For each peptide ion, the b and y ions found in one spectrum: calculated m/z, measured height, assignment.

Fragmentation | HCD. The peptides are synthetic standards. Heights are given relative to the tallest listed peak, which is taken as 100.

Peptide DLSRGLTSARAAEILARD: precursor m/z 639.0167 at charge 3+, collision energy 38
<pre>
- 134.045 (13%) [y1]
- 229.118 (20%) [b2]
- 290.146 (7%) [y2]
- 361.183 (13%) [y3]
- 472.251 (13%) [b4]
- 474.267 (27%) [y4]
- 529.291 (27%) [b10^2]
- 543.307 (7%) [y10^2]
- 586.823 (13%) [y11^2]
- 587.351 (47%) [y5]
- 637.347 (27%) [y12^2]
- 642.357 (13%) [b6]
- 664.849 (100%) [b13^2]
- 693.889 (13%) [y13^2]
- 716.394 (33%) [y6]
- 721.392 (53%) [b14^2]
- 722.399 (93%) [y14^2]
- 777.934 (67%) [b15^2]
- 787.431 (40%) [y7]
- 813.452 (33%) [b16^2]
- 830.437 (13%) [b8]
- 858.468 (47%) [y8]
- 901.474 (7%) [b9]
</pre>

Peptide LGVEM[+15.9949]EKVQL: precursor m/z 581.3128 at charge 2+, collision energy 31
<pre>
- 132.102 (35%) [y1]
- 171.113 (45%) [b2]
- 260.160 (25%) [y2]
- 270.181 (30%) [b3]
- 487.324 (25%) [y4]
- 546.259 (25%) [b5]
- 616.366 (30%) [y5]
- 675.302 (30%) [b6]
- 763.402 (65%) [y6]
- 803.397 (55%) [b7]
- 892.444 (75%) [y7]
- 1048.534 (100%) [y9]
</pre>

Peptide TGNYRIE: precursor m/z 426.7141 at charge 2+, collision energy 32
<pre>
- 148.060 (11%) [y1]
- 159.076 (33%) [b2]
- 261.145 (7%) [y2]
- 273.119 (6%) [b3]
- 296.646 (3%) [b5^2]
- 417.246 (17%) [y3]
- 580.309 (52%) [y4]
- 592.284 (8%) [b5]
- 694.352 (73%) [y5]
- 751.373 (100%) [y6]
</pre>

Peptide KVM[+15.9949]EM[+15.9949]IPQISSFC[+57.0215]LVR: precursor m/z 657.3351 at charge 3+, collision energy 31
<pre>
- 175.119 (10%) [y1]
- 274.187 (6%) [y2]
- 326.146 (8%) [b5^2]
- 347.689 (3%) [y5^2]
- 375.206 (3%) [b3]
- 382.688 (3%) [b6^2]
- 387.271 (6%) [y3]
- 391.205 (2%) [y6^2]
- 431.214 (4%) [b7^2]
- 495.243 (6%) [b8^2]
- 504.249 (5%) [b4]
- 547.302 (17%) [y4]
- 551.785 (3%) [b9^2]
- 595.301 (13%) [b10^2]
- 603.819 (16%) [y10^2]
- 651.284 (20%) [b5]
- 694.370 (19%) [y5]
- 764.368 (80%) [b6]
- 781.403 (37%) [y6]
- 868.435 (100%) [y7]
- 981.519 (45%) [y8]
- 989.479 (29%) [b8]
- 1102.563 (3%) [b9]
- 1109.577 (8%) [y9]
- 1189.596 (3%) [b10]
- 1206.630 (9%) [y10]
</pre>

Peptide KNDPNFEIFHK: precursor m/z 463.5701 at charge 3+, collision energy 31
<pre>
- 147.113 (17%) [y1]
- 216.124 (3%) [y3^2]
- 243.145 (9%) [b2]
- 272.666 (10%) [y4^2]
- 284.172 (77%) [y2]
- 285.138 (58%) [b5^2]
- 358.172 (86%) [b3]
- 410.721 (10%) [y6^2]
- 431.240 (69%) [y3]
- 455.225 (20%) [b4]
- 516.269 (15%) [y8^2]
- 544.324 (92%) [y4]
- 569.268 (100%) [b5]
- 673.367 (53%) [y5]
- 716.336 (32%) [b6]
- 820.435 (29%) [y6]
- 845.379 (13%) [b7]
- 934.478 (7%) [y7]
- 1031.531 (3%) [y8]
</pre>

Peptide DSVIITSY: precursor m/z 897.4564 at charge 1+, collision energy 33
<pre>
- 182.081 (5%) [y1]
- 203.066 (5%) [b2]
- 269.113 (14%) [y2]
- 302.135 (100%) [b3]
- 370.161 (6%) [y3]
- 415.219 (70%) [b4]
- 528.303 (9%) [b5]
- 629.350 (3%) [b6]
</pre>

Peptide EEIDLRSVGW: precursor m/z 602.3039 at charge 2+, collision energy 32
<pre>
- 205.097 (50%) [y1]
- 259.092 (48%) [b2]
- 262.119 (70%) [y2]
- 361.187 (1%) [y3]
- 372.177 (2%) [b3]
- 473.261 (2%) [y8^2]
- 487.203 (2%) [b4]
- 604.320 (36%) [y5]
- 717.404 (71%) [y6]
- 756.389 (4%) [b6]
- 832.431 (100%) [y7]
- 843.421 (7%) [b7]
- 942.489 (10%) [b8]
- 945.515 (47%) [y8]
- 999.511 (10%) [b9]
- 1074.558 (4%) [y9]
</pre>

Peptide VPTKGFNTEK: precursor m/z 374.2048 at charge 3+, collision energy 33
<pre>
- 147.113 (33%) [y1]
- 197.128 (2%) [b2]
- 276.155 (11%) [y2]
- 377.203 (19%) [y3]
- 412.219 (17%) [y7^2]
- 462.743 (19%) [y8^2]
- 491.246 (20%) [y4]
- 511.269 (16%) [y9^2]
- 638.314 (13%) [y5]
- 695.336 (100%) [y6]
- 823.431 (41%) [y7]
- 924.479 (36%) [y8]
</pre>

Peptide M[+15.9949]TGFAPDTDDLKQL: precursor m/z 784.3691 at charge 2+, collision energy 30
<pre>
- 132.102 (20%) [y1]
- 249.090 (100%) [b2]
- 260.160 (37%) [y2]
- 306.112 (20%) [b3]
- 453.180 (35%) [b4]
- 501.340 (12%) [y4]
- 522.764 (17%) [y9^2]
- 524.217 (26%) [b5]
- 558.283 (3%) [y10^2]
- 616.366 (6%) [y5]
- 832.441 (12%) [y7]
- 947.468 (6%) [y8]
- 1044.521 (87%) [y9]
- 1115.558 (31%) [y10]
- 1262.626 (5%) [y11]
- 1319.648 (18%) [y12]
- 1420.695 (4%) [y13]
</pre>

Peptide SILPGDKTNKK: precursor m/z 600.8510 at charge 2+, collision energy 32
<pre>
- 147.113 (9%) [y1]
- 201.123 (66%) [b2]
- 275.208 (2%) [y2]
- 314.207 (7%) [b3]
- 389.251 (4%) [y3]
- 395.725 (3%) [y7^2]
- 444.251 (83%) [y8^2]
- 490.298 (6%) [y4]
- 500.793 (23%) [y9^2]
- 618.393 (10%) [y5]
- 733.420 (4%) [y6]
- 790.442 (14%) [y7]
- 887.495 (100%) [y8]
- 1000.579 (11%) [y9]
</pre>

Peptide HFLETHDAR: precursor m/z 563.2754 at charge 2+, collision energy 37
<pre>
- 175.119 (14%) [y1]
- 246.156 (100%) [y2]
- 285.135 (63%) [b2]
- 300.148 (1%) [y5^2]
- 361.183 (7%) [y3]
- 398.219 (5%) [b3]
- 421.212 (2%) [y7^2]
- 440.701 (3%) [b7^2]
- 494.746 (2%) [y8^2]
- 498.242 (6%) [y4]
- 527.261 (5%) [b4]
- 599.290 (25%) [y5]
- 628.309 (3%) [b5]
- 728.332 (27%) [y6]
- 841.416 (77%) [y7]
- 880.395 (5%) [b7]
- 988.485 (56%) [y8]
</pre>

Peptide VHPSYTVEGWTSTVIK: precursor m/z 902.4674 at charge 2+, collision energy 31
<pre>
- 147.113 (6%) [y1]
- 237.135 (100%) [b2]
- 260.197 (8%) [y2]
- 334.187 (1%) [b3]
- 359.265 (3%) [y3]
- 421.219 (2%) [b4]
- 460.313 (3%) [y4]
- 547.345 (4%) [y5]
- 629.299 (1%) [b11^2]
- 648.393 (8%) [y6]
- 784.399 (8%) [b7]
- 834.472 (3%) [y7]
- 852.933 (3%) [y15^2]
- 891.493 (13%) [y8]
- 913.441 (2%) [b8]
- 970.463 (3%) [b9]
- 1020.536 (12%) [y9]
- 1119.604 (6%) [y10]
- 1156.542 (2%) [b10]
- 1220.652 (7%) [y11]
- 1383.715 (4%) [y12]
- 1470.747 (5%) [y13]
- 1567.800 (38%) [y14]
</pre>

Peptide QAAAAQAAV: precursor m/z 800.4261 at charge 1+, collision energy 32
<pre>
- 200.103 (67%) [b2]
- 271.140 (100%) [b3]
- 342.177 (83%) [b4]
- 413.214 (64%) [b5]
- 541.273 (16%) [b6]
- 612.310 (26%) [b7]
</pre>